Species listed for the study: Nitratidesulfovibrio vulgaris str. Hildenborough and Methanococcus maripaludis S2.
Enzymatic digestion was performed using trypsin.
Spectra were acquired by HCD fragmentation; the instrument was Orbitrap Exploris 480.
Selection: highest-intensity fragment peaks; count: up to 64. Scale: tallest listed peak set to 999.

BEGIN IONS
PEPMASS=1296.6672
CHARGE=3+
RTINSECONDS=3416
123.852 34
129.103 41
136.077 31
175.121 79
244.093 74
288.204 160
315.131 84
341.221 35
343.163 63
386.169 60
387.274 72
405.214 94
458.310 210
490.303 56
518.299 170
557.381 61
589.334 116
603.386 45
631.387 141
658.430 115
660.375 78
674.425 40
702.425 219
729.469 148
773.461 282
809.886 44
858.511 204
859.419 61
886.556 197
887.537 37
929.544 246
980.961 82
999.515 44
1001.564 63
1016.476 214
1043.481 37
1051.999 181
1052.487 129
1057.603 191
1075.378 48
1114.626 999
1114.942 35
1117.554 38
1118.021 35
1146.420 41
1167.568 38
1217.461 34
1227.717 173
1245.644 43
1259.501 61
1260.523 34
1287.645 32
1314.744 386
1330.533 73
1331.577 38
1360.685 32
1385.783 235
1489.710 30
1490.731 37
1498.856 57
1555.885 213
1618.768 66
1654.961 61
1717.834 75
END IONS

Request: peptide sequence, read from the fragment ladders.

The neutral mass of the precursor (m/z 1296.6672, 3+) is 3886.980 Da.

In the y series, reading runs from the C-terminus and begins at water plus a proton (19.018):
y1 175.121: +156.103 = R
y2 288.204: +113.083 = L/I
y3 387.274: +99.070 = V
y4 458.310: +71.036 = A
y5 557.381: +99.071 = V
y6 658.430: +101.049 = T
y7 729.469: +71.039 = A
y8 858.511: +129.042 = E
y9 929.544: +71.033 = A
y10 1057.603: +128.059 = Q
y11 1114.626: +57.023 = G
y12 1227.717: +113.091 = L/I
y13 1314.744: +87.027 = S
y14 1385.783: +71.039 = A
y15 1498.856: +113.073 = L/I
y16 1555.885: +57.029 = G
y17 1654.961: +99.076 = V
Final y -> MH+: 2233.03 = a gap, left open

The b series goes from the N-terminus, and its starting value is a proton (1.007):
b? 405.214: +404.207 = a gap, left open
b? 518.299: +113.085 = L/I
b? 631.387: +113.088 = L/I
b? 702.425: +71.038 = A
b? 773.461: +71.036 = A
b? 886.556: +113.095 = L/I
b? 1001.564: +115.008 = D
b? 1245.644: +244.080 = a gap consistent with D + E, or M(+15.99) + P
b? 1360.685: +115.041 = D
b? 1489.710: +129.025 = E
b? 1618.768: +129.058 = E
b? 1717.834: +99.066 = V

The complement of y 1654.961 lies 516.20 from b 1717.834: a gap, left open

Partial sequence: (404.207 Da)LLAALD(244.080 Da)DEEV(516.20 Da)VGLASLGQAEATVAVLR. Leu and Ile weigh the same, so both are written L.

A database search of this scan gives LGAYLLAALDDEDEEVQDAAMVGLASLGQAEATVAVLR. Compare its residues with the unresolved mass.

LGAY weighs 404.206, for the gap of 404.207.
DE weighs 244.070, for the gap of 244.080.
QDAAM weighs 516.200, for the gap of 516.20.
Peptide mass: 3886.951 Da (calculated).

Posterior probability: 0.99
Identified fragments: 136.08 immonium Y | 175.12 y1 | 244.09 int. QD | 288.20 y2 | 315.13 int. QDA | 341.22 int. VGLA | 343.16 int. VQD | 386.17 int. QDAA | 387.27 y3 | 405.21 b4 | 458.31 y4 | 490.30 a5 | 518.30 b5 | 557.38 y5 | 603.39 a6 | 631.39 b6 | 658.43 y6 | 674.43 a7 | 702.43 b7 | 729.47 y7 | 773.46 b8 | 858.51 y8 | 886.56 b9 | 929.54 y9 | 1001.56 b10 | 1057.60 y10 | 1114.63 y11 | 1227.72 y12 | 1245.64 b12 | 1314.74 y13 | 1360.69 b13 | 1385.78 y14 | 1489.71 b14 | 1498.86 y15 | 1555.89 y16 | 1618.77 b15 | 1654.96 y17 | 1717.83 b16